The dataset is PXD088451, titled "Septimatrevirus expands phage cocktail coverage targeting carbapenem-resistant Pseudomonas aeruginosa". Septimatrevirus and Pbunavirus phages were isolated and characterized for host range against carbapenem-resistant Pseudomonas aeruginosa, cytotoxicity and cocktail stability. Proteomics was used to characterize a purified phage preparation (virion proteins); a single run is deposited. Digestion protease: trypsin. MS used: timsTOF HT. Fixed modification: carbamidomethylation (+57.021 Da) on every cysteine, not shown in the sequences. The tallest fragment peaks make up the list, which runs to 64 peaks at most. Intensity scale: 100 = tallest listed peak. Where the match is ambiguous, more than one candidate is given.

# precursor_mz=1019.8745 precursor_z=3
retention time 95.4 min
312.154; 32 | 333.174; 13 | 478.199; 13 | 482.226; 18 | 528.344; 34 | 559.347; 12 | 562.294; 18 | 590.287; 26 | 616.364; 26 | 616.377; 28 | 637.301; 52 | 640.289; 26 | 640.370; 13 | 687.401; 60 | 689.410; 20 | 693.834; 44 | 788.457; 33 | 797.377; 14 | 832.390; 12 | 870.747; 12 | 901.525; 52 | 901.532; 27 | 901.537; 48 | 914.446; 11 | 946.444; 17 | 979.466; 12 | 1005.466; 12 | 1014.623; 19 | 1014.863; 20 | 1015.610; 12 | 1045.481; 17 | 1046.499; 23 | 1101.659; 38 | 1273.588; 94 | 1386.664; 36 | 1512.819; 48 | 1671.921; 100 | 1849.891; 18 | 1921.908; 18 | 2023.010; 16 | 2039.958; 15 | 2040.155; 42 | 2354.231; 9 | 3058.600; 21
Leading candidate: VTM(ox)EINQNVNNLPVDSTASILTAGLLGEK (prob. 99%)
Modified residues: oxidation on M3
Intensity explained: 50%
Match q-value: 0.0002
Observed mass: 3056.602 Da
Residues the ladder does not order: V1-I5, P13-A18, G27-K29
Annotated peaks:
- 312.15: int(PVD)
- 333.17: y3+
- 559.35: y5+
- 562.29: a5+
- 590.29: b5+
- 616.36: y6+
- 687.40: y7+
- 788.46: y8+
- 832.39: b7+
- 901.54: y9+
- 946.44: b8+
- 1014.62: y10+
- 1045.48: b9+
- 1101.66: y11+
- 1273.59: b11+
- 1386.66: b12+
- 1671.92: y17+
- 2354.23: y23+